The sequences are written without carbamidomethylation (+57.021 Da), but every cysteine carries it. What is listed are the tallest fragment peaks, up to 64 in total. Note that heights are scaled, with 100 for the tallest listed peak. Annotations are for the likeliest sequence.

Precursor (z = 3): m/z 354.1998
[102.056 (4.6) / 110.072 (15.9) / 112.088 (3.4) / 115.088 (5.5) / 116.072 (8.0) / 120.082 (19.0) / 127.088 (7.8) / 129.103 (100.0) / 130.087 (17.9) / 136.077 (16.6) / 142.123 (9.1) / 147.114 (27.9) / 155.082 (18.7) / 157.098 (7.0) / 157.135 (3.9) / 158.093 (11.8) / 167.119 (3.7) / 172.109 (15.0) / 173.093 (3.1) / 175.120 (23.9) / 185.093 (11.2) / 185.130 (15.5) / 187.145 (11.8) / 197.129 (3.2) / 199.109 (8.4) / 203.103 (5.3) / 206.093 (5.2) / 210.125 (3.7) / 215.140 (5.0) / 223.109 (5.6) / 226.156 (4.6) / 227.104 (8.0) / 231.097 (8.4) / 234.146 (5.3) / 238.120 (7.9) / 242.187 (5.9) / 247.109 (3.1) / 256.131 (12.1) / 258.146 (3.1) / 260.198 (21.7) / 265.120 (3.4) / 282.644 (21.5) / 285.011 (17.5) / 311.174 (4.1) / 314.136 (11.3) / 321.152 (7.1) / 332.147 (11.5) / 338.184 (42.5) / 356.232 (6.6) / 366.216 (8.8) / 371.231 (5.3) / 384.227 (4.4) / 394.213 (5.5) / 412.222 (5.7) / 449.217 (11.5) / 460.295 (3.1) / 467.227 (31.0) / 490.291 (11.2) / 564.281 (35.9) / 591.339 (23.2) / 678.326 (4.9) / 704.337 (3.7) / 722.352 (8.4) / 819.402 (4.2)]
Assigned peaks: {"175.120": "y1", "338.184": "y2", "467.227": "y3", "564.281": "y4", "282.644": "y4(2+)", "722.352": "y6", "819.402": "y7", "242.187": "b2", "158.093": "y1-17", "449.217": "y3-18", "704.337": "y6-18", "238.120": "int(PGT-18)", "256.131": "int(PGT)", "384.227": "int(KPGT)", "102.056": "immonium E", "112.088": "immonium R-17", "136.077": "immonium Y"}
Ranking:
1) LKPGTPEYR, very high
Molecular formula: C48H77N13O14
Mass error: +5.9 ppm
Matched intensity: 32%
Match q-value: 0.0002
Organism: Candida albicans
Order taken from the database: L1-K2, G4-T5

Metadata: The sample derives from Candida albicans. Experimental condition: material: isolated mitochondria; extract: FASP trypsin digest. The proteins had been digested by trypsin. Spectra from LTQ Orbitrap Elite, fragmentation method HCD.